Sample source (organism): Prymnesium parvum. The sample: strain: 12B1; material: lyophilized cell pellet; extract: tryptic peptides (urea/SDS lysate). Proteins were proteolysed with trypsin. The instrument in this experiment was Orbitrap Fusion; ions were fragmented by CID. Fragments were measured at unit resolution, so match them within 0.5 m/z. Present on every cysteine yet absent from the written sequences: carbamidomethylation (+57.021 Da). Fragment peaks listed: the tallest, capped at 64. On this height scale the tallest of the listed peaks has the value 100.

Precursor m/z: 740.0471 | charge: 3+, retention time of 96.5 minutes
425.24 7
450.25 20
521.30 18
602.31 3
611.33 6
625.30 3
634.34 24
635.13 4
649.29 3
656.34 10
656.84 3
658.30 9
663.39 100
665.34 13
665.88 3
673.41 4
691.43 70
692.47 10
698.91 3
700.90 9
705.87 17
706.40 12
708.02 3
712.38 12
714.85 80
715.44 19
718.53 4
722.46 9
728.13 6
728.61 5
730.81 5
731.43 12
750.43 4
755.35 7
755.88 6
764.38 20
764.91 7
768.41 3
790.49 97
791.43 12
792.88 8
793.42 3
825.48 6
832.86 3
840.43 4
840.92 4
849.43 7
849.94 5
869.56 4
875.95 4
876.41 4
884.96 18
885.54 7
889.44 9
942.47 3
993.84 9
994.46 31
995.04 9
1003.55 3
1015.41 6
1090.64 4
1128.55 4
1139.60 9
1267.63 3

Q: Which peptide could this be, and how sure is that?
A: LTQYGHDSILSNVVGLADTSK, 99%

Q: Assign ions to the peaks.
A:
y8 790.49
b13++ 714.85
y7 691.43
y6 634.34
b14++ 764.38
y4 450.25
y5 521.30
b17++ 884.96
b13-H2O++ 705.87
b12++ 665.34
y8 M+1 791.43
y7 M+1 692.47
b12-H2O++ 656.34
y9 889.44
b15++ 792.88
b16++ 849.43
b10 1128.55
y11 1090.64
y7-H2O 673.41
b18++ 942.47
y10 1003.55
y12++ 602.31

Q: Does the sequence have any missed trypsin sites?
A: No missed sites.

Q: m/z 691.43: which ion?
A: The peak at m/z 691.43 belongs to y7, i.e. the last 7 residues (GLADTSK), charge 1+.

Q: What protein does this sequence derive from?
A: enoyl-CoA hydratase (AB1Y20_000089, A0AB34K5D5), residues 389 to 409.